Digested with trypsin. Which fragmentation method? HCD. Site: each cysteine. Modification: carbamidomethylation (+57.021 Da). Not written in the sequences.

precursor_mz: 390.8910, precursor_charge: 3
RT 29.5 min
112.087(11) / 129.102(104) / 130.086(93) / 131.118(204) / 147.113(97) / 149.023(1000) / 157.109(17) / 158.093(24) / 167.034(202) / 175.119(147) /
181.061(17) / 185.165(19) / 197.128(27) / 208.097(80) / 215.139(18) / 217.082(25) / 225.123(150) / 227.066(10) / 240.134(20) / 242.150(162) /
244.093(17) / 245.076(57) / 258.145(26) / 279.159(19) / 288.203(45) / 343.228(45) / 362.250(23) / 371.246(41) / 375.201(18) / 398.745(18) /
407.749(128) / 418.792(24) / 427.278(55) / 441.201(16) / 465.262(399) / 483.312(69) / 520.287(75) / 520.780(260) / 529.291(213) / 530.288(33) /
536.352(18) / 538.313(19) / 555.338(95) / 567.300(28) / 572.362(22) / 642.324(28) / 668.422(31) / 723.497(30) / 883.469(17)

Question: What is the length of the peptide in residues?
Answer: It has 9 residues.

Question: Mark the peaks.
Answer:
y1: 175.119
y2: 288.203
y4: 572.362
y5(2+): 343.228
y6(2+): 407.749
y7(2+): 465.262
y8(2+): 529.291
b2: 242.150
b7: 883.469
y1-H2O: 157.109
y1-NH3: 158.093
y3-NH3: 427.278
y4-NH3: 555.338
y5-NH3: 668.422
y6-H2O(2+): 398.745
y8-H2O(2+): 520.287
y8-NH3(2+): 520.780
b2-NH3: 225.123
internal DE-CO: 217.082
internal DE-H2O: 227.066
internal QD: 244.093
internal DE: 245.076
immonium R-NH3: 112.087

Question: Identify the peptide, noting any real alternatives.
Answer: LQDEIQRLR
Confidence: 0.99
Lower-ranked matches: none

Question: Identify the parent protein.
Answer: Cingulin (CGN, Q9P2M7), residues 911 to 919.

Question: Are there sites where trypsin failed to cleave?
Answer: 1 missed, following R7.

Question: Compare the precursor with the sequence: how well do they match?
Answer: The deviation from the calculated m/z of 390.8912 is -0.4 ppm.